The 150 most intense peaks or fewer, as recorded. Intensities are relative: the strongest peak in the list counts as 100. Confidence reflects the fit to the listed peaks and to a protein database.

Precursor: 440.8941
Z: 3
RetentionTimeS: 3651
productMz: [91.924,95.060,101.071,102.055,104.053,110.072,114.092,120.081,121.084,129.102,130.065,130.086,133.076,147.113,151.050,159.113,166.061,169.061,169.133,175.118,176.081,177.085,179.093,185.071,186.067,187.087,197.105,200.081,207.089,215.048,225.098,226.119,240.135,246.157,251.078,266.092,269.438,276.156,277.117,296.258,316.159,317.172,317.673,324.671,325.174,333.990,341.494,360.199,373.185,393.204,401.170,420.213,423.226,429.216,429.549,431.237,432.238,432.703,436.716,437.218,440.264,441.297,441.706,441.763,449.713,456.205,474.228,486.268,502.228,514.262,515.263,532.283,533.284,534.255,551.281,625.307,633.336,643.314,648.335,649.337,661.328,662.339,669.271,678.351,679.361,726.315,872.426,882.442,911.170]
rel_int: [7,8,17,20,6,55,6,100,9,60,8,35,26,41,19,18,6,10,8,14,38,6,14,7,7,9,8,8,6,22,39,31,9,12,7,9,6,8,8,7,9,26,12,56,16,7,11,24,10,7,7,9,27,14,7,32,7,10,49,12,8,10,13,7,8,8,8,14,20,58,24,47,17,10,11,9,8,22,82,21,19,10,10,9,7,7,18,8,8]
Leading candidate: LRDEFQTANAR
Match confidence: very strong, 99%
Modifications: none
Elemental formula: C55H89N19O19
Theoretical neutral mass: 1319.6582 Da
Mass error: +1.7 ppm
Bonds covered: 7 of 10
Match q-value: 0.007
Species: Homo sapiens
Residues whose order the peaks leave open: L1-E4
Ions assigned: 101.07 imm. Q, 102.06 imm. E, 120.08 imm. F, 121.08 imm. F 13C, 175.12 y1, 246.16 y2, 360.20 y3, 431.24 y4, 432.24 y4 13C, 436.72 b7-H2O++, 437.22 b7-H2O++ 13C, 486.27 a4, 514.26 b4, 515.26 b4 13C, 532.28 y5, 533.28 y5 13C, 633.34 a5, 643.31 b5-H2O, 661.33 b5, 872.43 b7-H2O

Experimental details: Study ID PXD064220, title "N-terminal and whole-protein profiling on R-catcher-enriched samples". Taxon: Homo sapiens. Sample details: material: cell line lysate, R-catcher-enriched proteins; treatment: R-catcher pull-down (N-terminal arginylation binder); extract: whole-protein tryptic digest, high-pH RPLC fractionated; fraction: high-pH fraction 04. For digestion, trypsin was used. Instrument and fragmentation method: Q Exactive, HCD.